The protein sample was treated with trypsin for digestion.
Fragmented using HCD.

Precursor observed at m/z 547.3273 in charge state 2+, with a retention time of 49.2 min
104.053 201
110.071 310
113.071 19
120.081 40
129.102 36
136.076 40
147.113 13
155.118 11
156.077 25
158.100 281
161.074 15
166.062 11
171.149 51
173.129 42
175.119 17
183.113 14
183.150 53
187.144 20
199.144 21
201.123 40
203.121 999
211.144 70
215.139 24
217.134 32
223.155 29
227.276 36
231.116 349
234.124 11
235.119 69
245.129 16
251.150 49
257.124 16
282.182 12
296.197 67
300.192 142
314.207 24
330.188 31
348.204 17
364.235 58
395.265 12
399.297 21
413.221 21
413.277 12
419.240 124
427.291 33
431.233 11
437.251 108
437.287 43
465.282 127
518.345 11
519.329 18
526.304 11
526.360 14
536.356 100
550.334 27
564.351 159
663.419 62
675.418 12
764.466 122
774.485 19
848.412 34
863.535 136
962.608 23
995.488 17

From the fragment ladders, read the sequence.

The precursor at m/z 547.3273 with charge 2+ has a neutral mass of 1092.640 Da.

y ions, from the C-terminus, starting at water plus a proton (19.018):
y? 300.192: +281.174 = a stretch that the mass alone does not identify
y? 437.251: +137.059 = H
y? 550.334: +113.083 = L/I
y? 663.419: +113.085 = L/I
y? 764.466: +101.047 = T
y? 863.535: +99.069 = V
y? 962.608: +99.073 = V
From the final y ion to the full peptide (MH+): 131.04 = M

The b series is read from the N-terminus and starts from a proton (1.007):
b2 231.116: +230.109 = maybe E + T, or M + V; order not shown
b3 330.188: +99.072 = V
b4 431.233: +101.045 = T

These singly charged ions give only part of the sequence: MVVTLLH<281.174>. L = Leu or Ile.

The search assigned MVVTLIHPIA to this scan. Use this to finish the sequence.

The gap of 281.174 is PIA, calculated 281.174.
Its calculated mass is 1092.637 Da, and the precursor gives 1092.640.

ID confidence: secure
Matched peaks:
300.192 y3
437.251 y4
550.334 y5
663.419 y6
764.466 y7
863.535 y8
962.608 y9
231.116 b2
330.188 b3
431.233 b4
282.182 y3-H2O
419.240 y4-H2O
413.221 b4-H2O
526.304 b5-H2O
203.121 a2
171.149 VV-CO internal
173.129 VT-CO internal
183.113 VT-H2O internal
183.150 PI-CO internal
187.144 TL-CO internal
199.144 VV internal
201.123 VT internal
211.144 PI internal
215.139 TL internal
223.155 IH-CO internal
235.119 HP internal
251.150 IH internal
296.197 VTL-H2O internal
314.207 VTL internal
348.204 IHP internal
364.235 LIH internal
413.277 VVTL internal
427.291 VTLI internal
465.282 TLIH internal
104.053 imm M
110.071 imm H